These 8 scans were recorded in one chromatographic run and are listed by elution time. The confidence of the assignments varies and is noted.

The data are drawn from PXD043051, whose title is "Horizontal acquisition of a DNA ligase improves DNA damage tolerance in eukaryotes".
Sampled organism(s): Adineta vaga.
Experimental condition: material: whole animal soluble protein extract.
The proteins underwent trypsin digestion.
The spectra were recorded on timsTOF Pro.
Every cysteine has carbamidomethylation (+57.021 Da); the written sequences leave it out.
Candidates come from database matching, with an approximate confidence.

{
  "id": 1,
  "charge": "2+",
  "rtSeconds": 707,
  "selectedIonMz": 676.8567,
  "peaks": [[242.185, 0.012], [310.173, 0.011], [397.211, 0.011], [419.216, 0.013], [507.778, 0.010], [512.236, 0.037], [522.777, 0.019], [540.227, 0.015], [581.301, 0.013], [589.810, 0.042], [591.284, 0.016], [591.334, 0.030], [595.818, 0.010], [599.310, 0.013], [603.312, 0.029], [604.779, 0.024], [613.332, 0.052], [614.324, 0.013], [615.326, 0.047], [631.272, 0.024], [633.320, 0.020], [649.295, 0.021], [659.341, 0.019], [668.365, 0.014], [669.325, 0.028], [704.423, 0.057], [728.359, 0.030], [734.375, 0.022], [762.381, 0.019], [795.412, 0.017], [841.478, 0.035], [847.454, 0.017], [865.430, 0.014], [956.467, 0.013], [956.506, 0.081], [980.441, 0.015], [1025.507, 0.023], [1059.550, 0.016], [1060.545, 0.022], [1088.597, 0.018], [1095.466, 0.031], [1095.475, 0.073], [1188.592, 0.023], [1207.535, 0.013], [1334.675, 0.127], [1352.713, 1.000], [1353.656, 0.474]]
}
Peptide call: HRPSIIHDSYK (fairly confident)
Theoretical neutral mass: 1351.6997 Da; Bond coverage: 6 of 10; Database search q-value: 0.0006; Stretches of unproven order: H1-R2, P3-I5, Y10-K11
Fragment matches: precursor = 1352.713 | b8 = 956.506 | b6 = 704.423 | y4 = 512.236 | b7 = 841.478 | b5 = 591.334 | b10-H2O = 1188.592 | y5 = 649.295 | y6 = 762.381 | y9 = 1059.550 | y2 = 310.173 | y3 = 397.211

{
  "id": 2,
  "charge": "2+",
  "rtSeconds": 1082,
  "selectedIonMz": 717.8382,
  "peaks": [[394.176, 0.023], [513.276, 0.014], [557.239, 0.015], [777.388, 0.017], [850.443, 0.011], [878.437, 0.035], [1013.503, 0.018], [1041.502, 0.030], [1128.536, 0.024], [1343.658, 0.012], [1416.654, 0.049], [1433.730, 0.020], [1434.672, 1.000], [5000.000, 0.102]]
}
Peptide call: NRLETYTYSCK (fairly confident)
Theoretical neutral mass: 1433.6609 Da; Bond coverage: 5 of 10; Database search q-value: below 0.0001; Stretches of unproven order: N1-E4, T5-Y6, C10-K11
Fragment matches: precursor = 1434.672 | b7 = 878.437 | b8 = 1041.502 | b9 = 1128.536 | y3 = 394.176 | a8 = 1013.503 | b6 = 777.388 | y4 = 557.239 | b4 = 513.276 | a7 = 850.443

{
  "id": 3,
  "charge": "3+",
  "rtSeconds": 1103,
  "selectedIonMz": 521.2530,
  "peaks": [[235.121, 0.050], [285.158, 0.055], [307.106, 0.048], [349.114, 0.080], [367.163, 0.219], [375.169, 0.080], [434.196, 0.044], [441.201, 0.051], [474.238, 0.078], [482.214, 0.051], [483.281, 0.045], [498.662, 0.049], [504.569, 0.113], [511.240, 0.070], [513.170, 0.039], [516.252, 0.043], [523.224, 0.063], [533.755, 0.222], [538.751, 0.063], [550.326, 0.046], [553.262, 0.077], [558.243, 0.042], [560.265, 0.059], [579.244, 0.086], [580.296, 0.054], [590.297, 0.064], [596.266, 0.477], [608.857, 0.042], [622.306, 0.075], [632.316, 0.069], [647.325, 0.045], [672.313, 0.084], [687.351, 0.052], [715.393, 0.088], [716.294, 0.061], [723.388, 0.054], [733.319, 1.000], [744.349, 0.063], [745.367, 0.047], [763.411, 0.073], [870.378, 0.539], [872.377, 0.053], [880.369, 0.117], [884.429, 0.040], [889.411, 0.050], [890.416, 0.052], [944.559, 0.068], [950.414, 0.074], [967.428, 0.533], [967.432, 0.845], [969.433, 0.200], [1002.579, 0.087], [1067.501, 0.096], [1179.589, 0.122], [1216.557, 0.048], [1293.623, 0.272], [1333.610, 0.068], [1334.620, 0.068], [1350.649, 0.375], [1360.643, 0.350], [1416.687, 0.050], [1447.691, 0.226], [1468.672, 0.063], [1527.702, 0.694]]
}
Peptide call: NPGNLVPHHNCFR (confident)
Theoretical neutral mass: 1560.7368 Da; Bond coverage: 10 of 12; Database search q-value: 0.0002; Stretches of unproven order: C11-R13
Fragment matches: y5 = 733.319 | y7 = 967.432 | y6 = 870.378 | y4 = 596.266 | y11 = 1350.649 | y10 = 1293.623 | y12 = 1447.691 | y8++ = 533.755 | y5++ = 367.163 | y9 = 1179.589 | y7-NH3 = 950.414 | y11-NH3 iso1 = 1334.620 | y11-NH3 = 1333.610 | y9++ = 590.297 | y5-NH3 = 716.294 | int. GNL = 285.158 | y3 = 482.214 | int. PH = 235.121 | y10++ = 647.325

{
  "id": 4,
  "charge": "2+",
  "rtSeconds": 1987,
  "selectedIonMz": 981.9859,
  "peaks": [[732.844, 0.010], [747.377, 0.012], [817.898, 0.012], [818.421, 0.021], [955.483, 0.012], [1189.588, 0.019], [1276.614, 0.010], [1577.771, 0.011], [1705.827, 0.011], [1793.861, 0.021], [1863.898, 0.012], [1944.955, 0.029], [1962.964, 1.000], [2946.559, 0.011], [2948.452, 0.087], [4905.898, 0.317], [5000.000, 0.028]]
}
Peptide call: VASAGLGMSPHHAMQIAER (fairly confident)
Theoretical neutral mass: 1961.9564 Da; Bond coverage: 10 of 18; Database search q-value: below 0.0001; Stretches of unproven order: A2-S3, G7-M8, P10-H11, M14-R19
Fragment matches: precursor = 1962.964 | y7 = 818.421 | y10 = 1189.588 | y18 = 1863.898 | y8 = 955.483 | y15++ = 817.898 | y6 = 747.377 | y16 = 1705.827 | y14 = 1577.771 | y13++ = 732.844 | y11 = 1276.614

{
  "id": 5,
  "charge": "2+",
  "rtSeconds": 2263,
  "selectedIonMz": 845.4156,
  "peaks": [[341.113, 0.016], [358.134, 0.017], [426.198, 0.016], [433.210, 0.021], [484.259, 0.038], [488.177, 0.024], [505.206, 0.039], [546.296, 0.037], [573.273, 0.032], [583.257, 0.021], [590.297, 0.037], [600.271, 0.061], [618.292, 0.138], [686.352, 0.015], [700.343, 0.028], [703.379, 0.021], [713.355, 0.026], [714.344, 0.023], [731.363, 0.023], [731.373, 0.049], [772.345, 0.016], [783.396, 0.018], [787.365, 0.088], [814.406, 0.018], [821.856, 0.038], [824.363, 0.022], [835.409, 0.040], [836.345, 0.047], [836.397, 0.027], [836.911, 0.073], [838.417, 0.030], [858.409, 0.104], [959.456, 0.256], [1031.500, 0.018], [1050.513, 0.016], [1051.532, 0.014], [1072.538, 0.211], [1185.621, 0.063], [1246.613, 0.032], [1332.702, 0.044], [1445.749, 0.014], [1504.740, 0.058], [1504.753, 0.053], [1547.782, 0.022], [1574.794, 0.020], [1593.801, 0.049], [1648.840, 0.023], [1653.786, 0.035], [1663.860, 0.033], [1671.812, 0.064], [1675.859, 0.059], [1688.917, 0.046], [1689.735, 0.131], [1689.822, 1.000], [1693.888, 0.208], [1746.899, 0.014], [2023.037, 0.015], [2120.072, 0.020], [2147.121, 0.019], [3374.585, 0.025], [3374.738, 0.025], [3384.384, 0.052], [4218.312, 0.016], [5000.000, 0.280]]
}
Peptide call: GQGDFIITASTDHTAR (leaning); else GQGDFILTASTDHTAR (doubtful)
The I/L forms fit the peaks equally well.
Fragment matches (first sequence): precursor = 1689.822 | y9 = 959.456 | y10 = 1072.538 | b6 = 618.292 | y8 = 858.409 | y7 = 787.365 | precursor-NH3++ = 836.911 | y11 = 1185.621 | b6-H2O = 600.271 | y14 = 1504.740 | b7 = 731.373 | y12 = 1332.702 | b5 = 505.206 | y4 = 484.259 | a6 = 590.297 | y6 = 700.343 | precursor-H2O++ = 836.397 | b7-H2O = 713.355 | b5-NH3 = 488.177 | b7-NH3 = 714.344 | int. GDFI = 433.210 | a7 = 703.379 | b8-H2O = 814.406 | b4 = 358.134 | b4-NH3 = 341.113

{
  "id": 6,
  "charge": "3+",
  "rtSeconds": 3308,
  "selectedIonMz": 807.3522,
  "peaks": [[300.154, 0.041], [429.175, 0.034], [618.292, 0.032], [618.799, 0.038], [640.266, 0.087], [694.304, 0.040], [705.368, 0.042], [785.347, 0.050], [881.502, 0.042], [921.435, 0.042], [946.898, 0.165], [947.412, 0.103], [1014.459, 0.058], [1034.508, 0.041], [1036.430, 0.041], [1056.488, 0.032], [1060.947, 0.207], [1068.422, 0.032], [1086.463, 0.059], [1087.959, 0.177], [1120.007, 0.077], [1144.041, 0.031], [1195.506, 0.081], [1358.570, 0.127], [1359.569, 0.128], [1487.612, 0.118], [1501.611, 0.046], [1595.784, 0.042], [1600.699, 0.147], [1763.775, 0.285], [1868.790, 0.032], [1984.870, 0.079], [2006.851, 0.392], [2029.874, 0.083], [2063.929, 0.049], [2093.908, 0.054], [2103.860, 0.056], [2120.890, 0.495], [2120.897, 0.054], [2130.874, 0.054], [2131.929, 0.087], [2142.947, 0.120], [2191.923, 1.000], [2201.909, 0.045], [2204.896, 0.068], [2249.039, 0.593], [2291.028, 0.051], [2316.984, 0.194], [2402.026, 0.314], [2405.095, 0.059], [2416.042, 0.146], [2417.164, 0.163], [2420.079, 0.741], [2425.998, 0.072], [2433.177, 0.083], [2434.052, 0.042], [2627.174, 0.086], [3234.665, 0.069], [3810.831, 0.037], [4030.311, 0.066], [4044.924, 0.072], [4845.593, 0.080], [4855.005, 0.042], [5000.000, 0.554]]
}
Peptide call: DIANNEYLEYGTHDDAMYGTK (confident)
Theoretical neutral mass: 2419.0274 Da; Bond coverage: 10 of 20; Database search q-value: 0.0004; Stretches of unproven order: D1-I2, G11-D14, D15-K21
Fragment matches: y19 = 2191.923 | y18 = 2120.890 | y17 = 2006.851 | y15 = 1763.775 | y18++ = 1060.947 | y19-NH3++ = 1087.959 | y16++ = 946.898 | y14 = 1600.699 | y12 iso1 = 1359.569 | y12 = 1358.570 | y13 = 1487.612 | y11 = 1195.506 | y18-NH3 = 2103.860 | y7 = 785.347 | b3 = 300.154 | int. ANNE = 429.175

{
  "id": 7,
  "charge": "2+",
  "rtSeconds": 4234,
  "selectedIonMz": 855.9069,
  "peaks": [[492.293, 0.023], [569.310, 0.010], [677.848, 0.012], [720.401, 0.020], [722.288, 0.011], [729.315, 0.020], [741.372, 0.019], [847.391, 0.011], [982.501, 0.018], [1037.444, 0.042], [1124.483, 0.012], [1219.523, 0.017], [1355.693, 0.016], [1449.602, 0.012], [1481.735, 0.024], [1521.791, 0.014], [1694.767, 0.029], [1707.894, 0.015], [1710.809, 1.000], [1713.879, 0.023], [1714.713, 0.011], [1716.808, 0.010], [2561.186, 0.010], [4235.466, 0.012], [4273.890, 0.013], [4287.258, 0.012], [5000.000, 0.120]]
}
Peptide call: NDRDLDFDIDFVAR (fairly confident)
Theoretical neutral mass: 1709.8009 Da; Bond coverage: 4 of 13; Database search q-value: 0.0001; Stretches of unproven order: N1-D2, R3-D6, F7-D8, I9-D10, F11-R14
Fragment matches: precursor = 1710.809 | y12 = 1481.735 | y4 = 492.293 | b6 = 729.315 | y6 = 720.401 | y12++ = 741.372 | y8 = 982.501 | b10 = 1219.523 | precursor-NH3++ = 847.391

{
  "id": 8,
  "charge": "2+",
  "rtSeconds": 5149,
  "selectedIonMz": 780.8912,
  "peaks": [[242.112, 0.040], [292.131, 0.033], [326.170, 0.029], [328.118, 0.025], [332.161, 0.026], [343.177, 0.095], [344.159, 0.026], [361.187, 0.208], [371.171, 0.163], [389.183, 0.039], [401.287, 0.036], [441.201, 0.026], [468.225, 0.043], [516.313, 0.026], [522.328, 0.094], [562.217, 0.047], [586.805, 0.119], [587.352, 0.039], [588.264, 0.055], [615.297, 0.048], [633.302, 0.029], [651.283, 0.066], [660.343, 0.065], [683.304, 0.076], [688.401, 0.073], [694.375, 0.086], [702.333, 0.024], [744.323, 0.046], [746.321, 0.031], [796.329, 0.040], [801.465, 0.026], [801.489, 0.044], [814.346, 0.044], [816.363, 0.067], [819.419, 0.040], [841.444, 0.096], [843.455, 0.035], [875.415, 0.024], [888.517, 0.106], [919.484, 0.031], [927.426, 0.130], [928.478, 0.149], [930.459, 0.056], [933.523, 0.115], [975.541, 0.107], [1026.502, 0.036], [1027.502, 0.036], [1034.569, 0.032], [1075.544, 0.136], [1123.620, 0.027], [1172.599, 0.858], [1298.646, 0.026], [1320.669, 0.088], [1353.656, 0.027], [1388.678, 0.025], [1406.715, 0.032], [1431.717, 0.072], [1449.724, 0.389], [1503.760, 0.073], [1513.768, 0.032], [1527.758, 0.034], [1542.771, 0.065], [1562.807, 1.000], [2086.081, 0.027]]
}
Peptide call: GPSFPFSFGDYIVK (confident)
Theoretical neutral mass: 1559.7660 Da; Bond coverage: 9 of 13; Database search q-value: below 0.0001; Stretches of unproven order: G9-D10, Y11-K14
Fragment matches: y10 = 1172.599 | a4 = 361.187 | b4-H2O = 371.171 | y8 = 928.478 | y9 = 1075.544 | y10++ = 586.805 | y7 = 841.444 | y4 = 522.328 | y6 = 694.375 | y13 = 1503.760 | y11++ = 660.343 | b6-H2O = 615.297 | b5-H2O = 468.225 | b3 = 242.112 | b4 = 389.183 | int. SFG = 292.131 | y12 = 1406.715 | b6 = 633.302 | int. PSF = 332.161 | y12-H2O = 1388.678 | b7-H2O = 702.333